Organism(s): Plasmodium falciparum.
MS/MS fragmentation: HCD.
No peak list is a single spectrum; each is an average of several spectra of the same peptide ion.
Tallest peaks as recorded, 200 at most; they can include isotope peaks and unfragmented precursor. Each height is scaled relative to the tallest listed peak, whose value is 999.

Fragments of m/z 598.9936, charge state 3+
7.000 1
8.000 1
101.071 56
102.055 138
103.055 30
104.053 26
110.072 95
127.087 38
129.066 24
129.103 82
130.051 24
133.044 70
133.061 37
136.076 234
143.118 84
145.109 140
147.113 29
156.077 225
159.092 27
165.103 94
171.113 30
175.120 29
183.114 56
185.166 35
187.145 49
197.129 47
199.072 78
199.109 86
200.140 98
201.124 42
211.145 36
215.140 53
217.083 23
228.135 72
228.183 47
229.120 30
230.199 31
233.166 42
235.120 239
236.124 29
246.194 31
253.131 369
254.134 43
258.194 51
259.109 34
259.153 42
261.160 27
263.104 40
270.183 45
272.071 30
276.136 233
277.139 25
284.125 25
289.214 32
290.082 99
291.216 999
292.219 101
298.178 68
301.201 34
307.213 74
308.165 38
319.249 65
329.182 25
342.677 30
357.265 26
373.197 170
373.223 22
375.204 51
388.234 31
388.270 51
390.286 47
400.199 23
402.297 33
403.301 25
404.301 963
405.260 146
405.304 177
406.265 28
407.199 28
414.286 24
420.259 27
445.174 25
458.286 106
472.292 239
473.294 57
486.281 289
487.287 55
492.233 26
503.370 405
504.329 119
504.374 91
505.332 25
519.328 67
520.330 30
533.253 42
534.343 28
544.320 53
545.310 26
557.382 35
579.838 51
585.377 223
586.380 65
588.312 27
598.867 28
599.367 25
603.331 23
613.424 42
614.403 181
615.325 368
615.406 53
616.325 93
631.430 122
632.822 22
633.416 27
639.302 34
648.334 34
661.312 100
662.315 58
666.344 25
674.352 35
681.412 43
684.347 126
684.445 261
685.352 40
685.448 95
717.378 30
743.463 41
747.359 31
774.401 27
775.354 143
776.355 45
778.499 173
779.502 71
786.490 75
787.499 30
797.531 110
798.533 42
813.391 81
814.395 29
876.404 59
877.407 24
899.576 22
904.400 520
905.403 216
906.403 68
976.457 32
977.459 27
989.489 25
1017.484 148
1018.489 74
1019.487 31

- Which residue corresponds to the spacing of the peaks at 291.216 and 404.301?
  Subtraction gives 113.085, which matches the residue mass of leucine or isoleucine (L/I) (113.084).

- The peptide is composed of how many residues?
  Length: 12 residues.

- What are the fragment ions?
  291.216 y(1), 404.301 y(2), 503.370 y(3), 631.430 y(4), 778.499 y(5), 259.153 b(1), 373.197 b(2), 486.281 b(3), 615.325 b(4), 775.354 b(5), 904.400 b(6), 1017.484 b(7), 613.424 y(4)-18, 614.403 y(4)-17, 458.286 a(3), 747.359 a(5), 876.404 a(6), 989.489 a(7), 200.140 int(NI-28), 228.135 int(NI), 233.166 int(IF-28), 261.160 int(IF), 272.071 int(EC(+57.02)-18), 276.136 int(FQ), 290.082 int(EC(+57.02)), 375.204 int(FQV), 101.071 imm Q, 102.055 imm E, 133.044 imm C(cam), 145.109 intact tag, 277.139 int(FQ) iso1, 292.219 y(1) iso1, 405.304 y(2) iso1, 487.287 b(3) iso1, 504.374 y(3) iso1, 615.406 y(4)-17 iso1, 616.325 b(4) iso1, 776.355 b(5) iso1, 779.502 y(5) iso1, 877.407 a(6) iso1, 905.403 b(6) iso1, 906.403 b(6) iso2, 1018.489 b(7) iso1, 1019.487 b(7) iso2

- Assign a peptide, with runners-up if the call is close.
  1. (+144.10)-NNIEC(+57.02)EIFQVIK(+144.10), 99%

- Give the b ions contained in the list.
  b1, b2, b3, b4, b5, b6 and b7.

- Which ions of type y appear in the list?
  y1, y2, y3, y4 and y5.

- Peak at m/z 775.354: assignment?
  Identity of m/z 775.354: b(5) - the first 5 residues (NNIEC), charge 1+.

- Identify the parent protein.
  Adenylate kinase isoenzyme 6 homolog (PFA_0530c, Q8I236), residues 136 to 147.